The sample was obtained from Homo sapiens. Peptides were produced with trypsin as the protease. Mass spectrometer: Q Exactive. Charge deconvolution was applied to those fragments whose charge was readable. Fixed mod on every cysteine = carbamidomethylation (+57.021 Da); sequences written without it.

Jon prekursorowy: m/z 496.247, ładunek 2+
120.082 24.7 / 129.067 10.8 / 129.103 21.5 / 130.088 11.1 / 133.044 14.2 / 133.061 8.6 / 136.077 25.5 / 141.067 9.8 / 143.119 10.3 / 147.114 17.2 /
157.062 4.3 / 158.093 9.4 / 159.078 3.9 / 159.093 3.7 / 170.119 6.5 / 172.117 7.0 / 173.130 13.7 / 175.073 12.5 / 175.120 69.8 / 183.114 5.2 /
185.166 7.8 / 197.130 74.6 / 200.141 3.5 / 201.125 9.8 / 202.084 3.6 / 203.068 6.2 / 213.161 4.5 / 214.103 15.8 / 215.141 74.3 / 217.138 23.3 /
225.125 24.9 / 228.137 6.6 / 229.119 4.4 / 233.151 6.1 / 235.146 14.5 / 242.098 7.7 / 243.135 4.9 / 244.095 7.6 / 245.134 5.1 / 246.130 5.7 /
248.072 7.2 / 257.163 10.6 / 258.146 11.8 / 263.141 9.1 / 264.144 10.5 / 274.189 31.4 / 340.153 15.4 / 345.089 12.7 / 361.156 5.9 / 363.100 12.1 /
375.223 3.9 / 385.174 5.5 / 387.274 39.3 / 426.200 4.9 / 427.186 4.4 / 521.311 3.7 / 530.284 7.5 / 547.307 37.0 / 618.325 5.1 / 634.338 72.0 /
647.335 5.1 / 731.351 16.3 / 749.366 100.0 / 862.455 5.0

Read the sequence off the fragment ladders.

From precursor m/z 496.247 and charge 2+, the neutral mass comes to 990.479 Da.

y series from the C-terminal end, starting value H2O + H+ (19.018):
y1 175.120: +156.102 = R
y2 274.189: +99.069 = V
y3 387.274: +113.085 = L/I
y4 547.307: +160.033 = C(+57.02)
y5 634.338: +87.031 = S
y6 749.366: +115.028 = D
y7 862.455: +113.089 = L/I
Final y -> MH+: 129.03 = E

Peptide match ELDSCLVR; calc. mass 990.480 Da. Telling L from I takes more than these masses.

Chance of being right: 99%
Ion assignments: 133.044: C(cam) immonium, 158.093: y1-NH3+, 175.073: int. DS-CO, 175.120: y1+, 185.166: int. LV-CO, 201.125: int. LD-CO, 203.068: int. DS, 213.161: int. LV, 215.141: a2+, 225.125: b2-H2O+, 229.119: int. LD, 243.135: b2+, 248.072: int. SC, 257.163: y2-NH3+, 274.189: y2+, 340.153: b3-H2O+, 345.089: int. DSC-H2O, 361.156: int. SCL, 363.100: int. DSC, 387.274: y3+, 427.186: b4-H2O+, 530.284: y4-NH3+, 547.307: y4+, 634.338: y5+, 731.351: y6-H2O+, 749.366: y6+, 862.455: y7+